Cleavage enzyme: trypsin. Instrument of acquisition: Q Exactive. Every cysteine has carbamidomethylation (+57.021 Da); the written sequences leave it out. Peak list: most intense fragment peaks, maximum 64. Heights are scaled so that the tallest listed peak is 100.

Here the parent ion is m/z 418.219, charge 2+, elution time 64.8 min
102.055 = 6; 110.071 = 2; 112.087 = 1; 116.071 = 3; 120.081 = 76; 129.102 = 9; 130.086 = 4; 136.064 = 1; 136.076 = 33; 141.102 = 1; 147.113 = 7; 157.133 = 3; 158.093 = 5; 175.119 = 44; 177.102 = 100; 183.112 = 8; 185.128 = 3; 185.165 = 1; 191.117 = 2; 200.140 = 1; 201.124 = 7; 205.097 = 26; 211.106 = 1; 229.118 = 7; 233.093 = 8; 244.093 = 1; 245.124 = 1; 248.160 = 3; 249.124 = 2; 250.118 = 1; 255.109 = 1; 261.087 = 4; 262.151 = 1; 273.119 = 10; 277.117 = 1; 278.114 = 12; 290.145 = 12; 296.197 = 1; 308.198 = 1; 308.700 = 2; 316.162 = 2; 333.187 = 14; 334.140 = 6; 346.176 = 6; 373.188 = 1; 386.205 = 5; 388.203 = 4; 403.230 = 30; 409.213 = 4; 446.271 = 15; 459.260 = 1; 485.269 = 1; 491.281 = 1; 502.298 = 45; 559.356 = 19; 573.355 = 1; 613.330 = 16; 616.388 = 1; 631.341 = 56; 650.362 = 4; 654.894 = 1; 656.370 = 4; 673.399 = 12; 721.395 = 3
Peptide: GFEVIDR
Posterior probability: 0.45
Close rivals: GFEVLDR, probability 0.45
Neutral mass: 834.423 Da
Fragment matches (top candidate): 102.06 [imm(E)], 112.09 [imm(R-NH3)], 120.08 [imm(F)], 158.09 [y1-NH3], 175.12 [y1], 177.10 [a2], 201.12 [internal EV-CO], 205.10 [b2], 211.11 [internal EV-H2O], 229.12 [internal EV], 249.12 [internal FE-CO], 273.12 [y2-NH3], 277.12 [internal FE], 290.15 [y2], 334.14 [b3], 386.21 [y3-NH3], 403.23 [y3], 409.21 [precursor-H2O 2+], 485.27 [y4-NH3], 502.30 [y4], 613.33 [y5-H2O], 631.34 [y5]